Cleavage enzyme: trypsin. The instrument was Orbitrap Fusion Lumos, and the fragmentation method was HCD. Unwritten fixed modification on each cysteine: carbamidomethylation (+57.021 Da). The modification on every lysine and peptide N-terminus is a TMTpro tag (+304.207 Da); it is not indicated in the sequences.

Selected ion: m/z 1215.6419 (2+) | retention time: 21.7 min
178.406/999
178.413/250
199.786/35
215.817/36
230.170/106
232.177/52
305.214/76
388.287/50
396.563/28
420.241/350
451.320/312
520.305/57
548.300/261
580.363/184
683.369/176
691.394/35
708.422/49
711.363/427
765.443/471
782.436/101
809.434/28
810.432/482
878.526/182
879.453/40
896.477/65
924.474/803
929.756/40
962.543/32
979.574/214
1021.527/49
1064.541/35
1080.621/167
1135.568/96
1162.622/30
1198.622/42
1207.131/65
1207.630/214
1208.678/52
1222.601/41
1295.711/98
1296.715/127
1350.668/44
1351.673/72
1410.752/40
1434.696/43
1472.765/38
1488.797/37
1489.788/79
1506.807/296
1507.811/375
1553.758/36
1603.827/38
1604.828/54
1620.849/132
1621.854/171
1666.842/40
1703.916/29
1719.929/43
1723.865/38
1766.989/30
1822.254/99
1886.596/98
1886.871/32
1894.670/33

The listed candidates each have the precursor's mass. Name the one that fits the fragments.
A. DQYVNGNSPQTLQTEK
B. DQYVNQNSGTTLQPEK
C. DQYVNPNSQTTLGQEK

DQYVNPNSQTTLGQEK, choice C. Matched fragment ions of the b and y series: 10 for A, 10 for B and 21 for C.

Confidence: 99%
Labelled peaks: 924.474 is b5, 810.432 is b4, 765.443 is y4, 711.363 is b3, 1507.811 is y11 iso1, 420.241 is b1, 451.320 is y1, 1506.807 is y11, 548.300 is b2, 979.574 is y6, 580.363 is y2, 878.526 is y5, 683.369 is a3, 1621.854 is y12 iso1, 1080.621 is y7, 1620.849 is y12, 1296.715 is y9 iso1, 782.436 is a4, 1295.711 is y9, 1135.568 is b7, 1489.788 is y11-NH3, 305.214 is tag ion, 1351.673 is b9 iso1, 896.477 is a5, 1207.131 is prec-NH3 2+, 520.305 is a2, 1604.828 is y12-NH3 iso1, 1208.678 is y8, 1021.527 is b6, 708.422 is y3, 1350.668 is b9, 1719.929 is y13, 1222.601 is b8, 1603.827 is y12-NH3, 1488.797 is y11-H2O, 691.394 is y3-NH3, 962.543 is y6-NH3